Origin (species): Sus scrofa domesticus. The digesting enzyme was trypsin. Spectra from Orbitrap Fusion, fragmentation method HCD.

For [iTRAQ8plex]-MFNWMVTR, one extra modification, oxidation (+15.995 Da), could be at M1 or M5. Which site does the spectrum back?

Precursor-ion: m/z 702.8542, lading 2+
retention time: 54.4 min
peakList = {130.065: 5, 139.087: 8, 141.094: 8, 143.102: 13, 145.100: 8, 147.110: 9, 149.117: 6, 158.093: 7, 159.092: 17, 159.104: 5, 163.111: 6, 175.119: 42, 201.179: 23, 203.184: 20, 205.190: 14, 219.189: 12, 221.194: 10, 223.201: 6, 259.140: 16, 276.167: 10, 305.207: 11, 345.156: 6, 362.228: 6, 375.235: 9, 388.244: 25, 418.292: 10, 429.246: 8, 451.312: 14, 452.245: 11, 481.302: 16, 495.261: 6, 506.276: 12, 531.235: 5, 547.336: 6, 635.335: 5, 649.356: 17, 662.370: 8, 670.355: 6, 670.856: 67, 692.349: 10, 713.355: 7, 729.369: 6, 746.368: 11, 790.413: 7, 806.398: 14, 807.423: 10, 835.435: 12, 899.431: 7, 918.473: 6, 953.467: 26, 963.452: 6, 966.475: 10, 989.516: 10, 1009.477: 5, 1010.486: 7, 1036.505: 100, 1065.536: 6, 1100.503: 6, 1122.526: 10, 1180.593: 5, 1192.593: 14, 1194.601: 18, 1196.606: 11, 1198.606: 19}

Modified at M1: [iTRAQ8plex]-M[Oxidation]FNWMVTR. Localization to M1 is in line with y4 at 506.276, y6 at 806.398 and y7 at 953.467; localization to M5 is not.

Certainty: 99%
Annotated peaks:
| m/z | ion |
|---|---|
| 158.093 | y1-NH3 |
| 159.092 | imm(W) |
| 175.119 | y1 |
| 259.140 | y2-NH3 |
| 276.167 | y2 |
| 375.235 | y3 |
| 452.245 | b1 |
| 506.276 | y4 |
| 531.235 | int NWMV |
| 670.856 | p-CH4SO^2+ |
| 692.349 | y5 |
| 713.355 | b3 |
| 806.398 | y6 |
| 835.435 | b4-CH4SO |
| 899.431 | b4 |
| 953.467 | y7 |
| 966.475 | b5-CH4SO |